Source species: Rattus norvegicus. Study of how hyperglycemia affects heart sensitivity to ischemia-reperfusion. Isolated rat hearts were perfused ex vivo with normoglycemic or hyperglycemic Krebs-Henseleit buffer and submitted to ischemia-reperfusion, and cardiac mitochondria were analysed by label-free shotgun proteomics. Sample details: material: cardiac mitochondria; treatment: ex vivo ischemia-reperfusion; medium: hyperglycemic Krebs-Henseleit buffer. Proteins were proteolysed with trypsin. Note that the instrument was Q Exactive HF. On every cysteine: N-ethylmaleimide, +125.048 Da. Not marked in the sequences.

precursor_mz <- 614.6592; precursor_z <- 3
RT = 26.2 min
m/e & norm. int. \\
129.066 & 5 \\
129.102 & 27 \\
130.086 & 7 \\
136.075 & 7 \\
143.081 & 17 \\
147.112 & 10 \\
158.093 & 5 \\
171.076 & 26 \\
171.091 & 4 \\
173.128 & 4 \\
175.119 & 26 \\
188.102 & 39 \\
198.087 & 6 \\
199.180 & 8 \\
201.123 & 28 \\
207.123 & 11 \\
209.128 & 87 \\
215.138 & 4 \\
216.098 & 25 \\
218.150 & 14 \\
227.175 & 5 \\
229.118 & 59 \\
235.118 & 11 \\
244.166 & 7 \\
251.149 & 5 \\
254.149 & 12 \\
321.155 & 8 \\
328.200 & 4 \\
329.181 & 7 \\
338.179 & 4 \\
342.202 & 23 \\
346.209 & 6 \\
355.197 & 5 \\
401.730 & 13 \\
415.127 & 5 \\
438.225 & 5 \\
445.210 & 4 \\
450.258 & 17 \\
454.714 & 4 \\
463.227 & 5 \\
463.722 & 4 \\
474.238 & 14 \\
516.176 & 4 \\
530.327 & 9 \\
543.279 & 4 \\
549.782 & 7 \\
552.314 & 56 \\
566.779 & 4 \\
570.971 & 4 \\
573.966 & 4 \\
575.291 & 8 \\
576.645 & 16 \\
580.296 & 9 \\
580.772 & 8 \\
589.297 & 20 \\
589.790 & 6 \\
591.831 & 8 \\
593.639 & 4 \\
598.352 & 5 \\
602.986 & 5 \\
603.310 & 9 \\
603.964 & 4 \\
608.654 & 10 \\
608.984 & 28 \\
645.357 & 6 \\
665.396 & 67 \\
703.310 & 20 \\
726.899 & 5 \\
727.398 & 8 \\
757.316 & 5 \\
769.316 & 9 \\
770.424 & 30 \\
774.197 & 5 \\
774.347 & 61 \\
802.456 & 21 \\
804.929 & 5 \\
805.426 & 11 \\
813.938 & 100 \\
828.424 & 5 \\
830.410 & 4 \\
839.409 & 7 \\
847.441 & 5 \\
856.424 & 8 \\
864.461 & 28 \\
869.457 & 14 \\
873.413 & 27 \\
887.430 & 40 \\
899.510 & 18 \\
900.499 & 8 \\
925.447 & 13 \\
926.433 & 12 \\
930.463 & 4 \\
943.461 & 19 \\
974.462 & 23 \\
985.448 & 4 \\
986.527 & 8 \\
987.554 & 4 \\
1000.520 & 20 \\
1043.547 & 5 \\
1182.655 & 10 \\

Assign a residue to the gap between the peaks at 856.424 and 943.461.
With a residue mass of 87.032, serine (S) matches the gap of 87.037.

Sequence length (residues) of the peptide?
Its length is 16 residues.

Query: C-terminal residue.
Arginine [R].

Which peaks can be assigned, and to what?
y1 (175.119), y2 (338.179), y4 (552.314), y5 (665.396), y6 (802.456), y6(2+) (401.730), y7 (899.510), y7(2+) (450.258), y8 (986.527), y10 (1182.655), y10(2+) (591.831), y12(2+) (726.899), y13(2+) (770.424), y14(2+) (813.938), y15(2+) (864.461), y15(3+) (576.645), b2 (216.098), b8 (856.424), b9 (943.461), b11(2+) (589.297), y1-NH3 (158.093), y2-NH3 (321.155), y14-H2O(2+) (804.929), y14-NH3(2+) (805.426), b2-H2O (198.087), b8-NH3 (839.409), b9-H2O (925.447), b9-NH3 (926.433), b9-H2O(2+) (463.227), b9-NH3(2+) (463.722), b11-NH3(2+) (580.772), a2 (188.102), parent-H2O(3+) (608.654), parent-NH3(3+) (608.984), int. PH-CO (207.123), int. LT (215.138), int. PH (235.118), int. HL (251.149), imm Y (136.075), y12(2+) M+1 (727.398)

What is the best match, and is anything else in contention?
NTSSNRPVSPHLTIYR (confidence 0.99)
Likely also present: VEIIANDQGNR (2+), giving b2 (229.118), b3 (342.202), y4 (474.238), y6 (703.310), y7 (774.347), y8 (887.430), y9 (1000.520)